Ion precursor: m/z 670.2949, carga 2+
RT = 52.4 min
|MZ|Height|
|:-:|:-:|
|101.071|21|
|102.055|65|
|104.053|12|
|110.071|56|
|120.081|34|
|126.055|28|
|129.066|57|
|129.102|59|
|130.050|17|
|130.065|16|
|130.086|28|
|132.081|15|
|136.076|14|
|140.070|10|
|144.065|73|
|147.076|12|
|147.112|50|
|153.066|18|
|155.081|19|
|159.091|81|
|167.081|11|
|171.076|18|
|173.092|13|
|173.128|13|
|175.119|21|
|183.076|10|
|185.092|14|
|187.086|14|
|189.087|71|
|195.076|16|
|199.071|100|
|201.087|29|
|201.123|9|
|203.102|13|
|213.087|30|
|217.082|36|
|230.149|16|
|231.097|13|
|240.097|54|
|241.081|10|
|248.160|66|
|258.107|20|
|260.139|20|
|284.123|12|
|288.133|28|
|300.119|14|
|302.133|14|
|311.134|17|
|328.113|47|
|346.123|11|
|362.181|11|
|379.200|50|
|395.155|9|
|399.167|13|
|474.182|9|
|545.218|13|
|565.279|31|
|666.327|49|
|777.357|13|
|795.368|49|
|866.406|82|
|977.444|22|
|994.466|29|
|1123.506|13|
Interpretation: DTEQAETWMTK (confidence 0.99)
Modified residues: none | Elemental formula: C56H86N14O22S | Calculated mass: 1338.5762 Da | Cleavages seen: 9 of 10 | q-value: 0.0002 | Protein: BMA-SPC-1 (Bma-spc-1, A0A0H5S2L4) | Protein's organism: Brugia malayi | Precursor neutral mass: 1338.575 Da
Interpreted peaks: 101.071: imm. Q; 102.055: imm. E; 104.053: imm. M; 129.102: y_1-H2O; 130.086: y_1-NH3; 147.112: y_1; 159.091: imm. W; 173.092: internal AE-CO; 183.076: internal AE-H2O; 189.087: a_2; 199.071: b_2-H2O; 201.087: internal AE; 203.102: internal TE-CO; 213.087: internal TE-H2O; 217.082: b_2; 230.149: y_2-H2O; 231.097: internal TE; 240.097: internal EQ-H2O; 248.160: y_2; 258.107: internal EQ; 260.139: internal TW-CO; 284.123: internal AET-H2O; 288.133: internal TW; 302.133: internal AET; 328.113: b_3-H2O; 346.123: b_3; 379.200: y_3; 474.182: b_4; 545.218: b_5; 565.279: y_4; 666.327: y_5; 777.357: y_6-H2O; 795.368: y_6; 866.406: y_7; 977.444: y_8-NH3; 994.466: y_8; 1123.506: y_9

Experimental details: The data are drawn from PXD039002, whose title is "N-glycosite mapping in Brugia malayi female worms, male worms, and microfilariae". The biological material was derived from Brugia malayi. Digestion: trypsin. Instrument used: Q Exactive. Fragmentation used: HCD.